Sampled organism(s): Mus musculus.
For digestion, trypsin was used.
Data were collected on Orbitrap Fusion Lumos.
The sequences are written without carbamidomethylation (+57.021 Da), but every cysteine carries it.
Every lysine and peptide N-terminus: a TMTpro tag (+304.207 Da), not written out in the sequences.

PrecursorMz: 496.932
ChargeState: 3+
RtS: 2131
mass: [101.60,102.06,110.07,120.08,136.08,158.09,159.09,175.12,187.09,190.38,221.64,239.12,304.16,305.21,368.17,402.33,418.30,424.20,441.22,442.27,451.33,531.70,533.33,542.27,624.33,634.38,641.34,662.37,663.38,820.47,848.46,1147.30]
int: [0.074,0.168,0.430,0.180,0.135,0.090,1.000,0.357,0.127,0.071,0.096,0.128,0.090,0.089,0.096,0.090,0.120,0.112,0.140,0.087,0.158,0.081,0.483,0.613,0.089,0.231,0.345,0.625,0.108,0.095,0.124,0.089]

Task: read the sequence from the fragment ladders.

Charge 3+ and m/z 496.932 put the neutral mass of the precursor at 1487.774 Da.

The y-ion series, read from the C-terminus, with a start of 19.018 (water plus a proton):
y1 175.12: +156.10 = R
y2 304.16: +129.04 = E
y3 441.22: +137.06 = H
y4 542.27: +101.05 = T
y5 641.34: +99.07 = V
Step from the final y ion to the whole peptide (MH+): 847.44 = a gap (residues unknown)

Take a proton (1.007) as the start and read the b series from the N-terminus:
b1 418.30: +417.29 = L/I with the terminal +304.21
b2 533.33: +115.03 = D
b3 662.37: +129.04 = E
b4 848.46: +186.09 = W

The peptide matched here is LDEWVTHER; its mass is calculated as 1487.769 Da. The steps do not tell L from I, so the letters chosen there are not shown by the ladders.

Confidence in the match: 99%
Peak identities: 175.12 [y_1]; 304.16 [y_2]; 441.22 [y_3]; 542.27 [y_4]; 641.34 [y_5]; 418.30 [b_1]; 533.33 [b_2]; 662.37 [b_3]; 848.46 [b_4]; 158.09 [y_1-17]; 424.20 [y_3-17]; 634.38 [a_3]; 239.12 [int. TH]; 102.06 [immonium E]; 110.07 [immonium H]; 159.09 [immonium W]; 305.21 [whole tag]